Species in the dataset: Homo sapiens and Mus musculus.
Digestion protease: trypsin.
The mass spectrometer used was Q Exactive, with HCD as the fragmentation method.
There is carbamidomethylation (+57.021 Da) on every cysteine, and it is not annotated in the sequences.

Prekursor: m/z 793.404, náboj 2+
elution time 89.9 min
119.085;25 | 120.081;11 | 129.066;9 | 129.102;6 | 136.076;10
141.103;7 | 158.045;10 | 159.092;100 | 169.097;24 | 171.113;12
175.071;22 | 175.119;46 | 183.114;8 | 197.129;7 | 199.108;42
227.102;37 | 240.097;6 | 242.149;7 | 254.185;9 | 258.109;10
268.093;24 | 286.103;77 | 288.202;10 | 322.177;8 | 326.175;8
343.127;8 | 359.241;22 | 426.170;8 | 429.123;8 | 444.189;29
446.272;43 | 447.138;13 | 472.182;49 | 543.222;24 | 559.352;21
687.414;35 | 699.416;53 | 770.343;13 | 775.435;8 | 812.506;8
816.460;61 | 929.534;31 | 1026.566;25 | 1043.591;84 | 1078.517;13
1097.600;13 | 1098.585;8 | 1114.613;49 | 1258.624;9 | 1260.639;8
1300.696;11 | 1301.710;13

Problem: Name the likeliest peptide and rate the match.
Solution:
1) (fo)-EQWANLEQLSAIR	high, 90%

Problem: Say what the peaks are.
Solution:
y1: 175.119
y2: 288.202
y3: 359.241
y4: 446.272
y5: 559.352
y6: 687.414
y7: 816.460
y8: 929.534
y9: 1043.591
y10: 1114.613
y11: 1300.696
b1: 158.045
b2: 286.103
b3: 472.182
b4: 543.222
b6: 770.343
y9-NH3: 1026.566
y10-NH3: 1097.600
b2-H2O: 268.093
a2: 258.109
a3: 444.189
int QL: 242.149
imm W: 159.092
y11 M+1: 1301.710